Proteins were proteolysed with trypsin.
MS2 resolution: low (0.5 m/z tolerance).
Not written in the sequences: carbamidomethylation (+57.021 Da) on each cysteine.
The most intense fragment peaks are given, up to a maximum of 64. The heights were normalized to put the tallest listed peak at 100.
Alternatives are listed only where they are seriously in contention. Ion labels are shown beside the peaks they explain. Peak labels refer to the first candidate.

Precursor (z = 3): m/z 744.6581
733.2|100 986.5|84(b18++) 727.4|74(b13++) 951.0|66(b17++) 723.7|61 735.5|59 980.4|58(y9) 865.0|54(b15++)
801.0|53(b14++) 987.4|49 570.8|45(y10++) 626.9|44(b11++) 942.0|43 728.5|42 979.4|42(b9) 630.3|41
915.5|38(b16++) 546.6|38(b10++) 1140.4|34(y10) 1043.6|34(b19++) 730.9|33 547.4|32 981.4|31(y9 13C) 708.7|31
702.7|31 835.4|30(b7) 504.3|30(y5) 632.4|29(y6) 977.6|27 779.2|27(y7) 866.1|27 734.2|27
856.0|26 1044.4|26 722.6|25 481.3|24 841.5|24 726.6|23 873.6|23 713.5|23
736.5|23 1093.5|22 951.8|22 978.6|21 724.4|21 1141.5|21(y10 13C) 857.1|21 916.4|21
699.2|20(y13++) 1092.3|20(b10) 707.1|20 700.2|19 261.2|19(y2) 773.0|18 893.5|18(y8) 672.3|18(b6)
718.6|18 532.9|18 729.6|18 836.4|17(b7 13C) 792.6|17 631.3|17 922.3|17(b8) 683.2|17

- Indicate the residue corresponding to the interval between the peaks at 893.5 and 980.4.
  The distance between the peaks is 86.9, which fits the residue mass of serine (S), 87.0.

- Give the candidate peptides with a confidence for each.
  HYCGPGYSGICSNFQTAANK
Assignment confidence: confident

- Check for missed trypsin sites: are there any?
  None.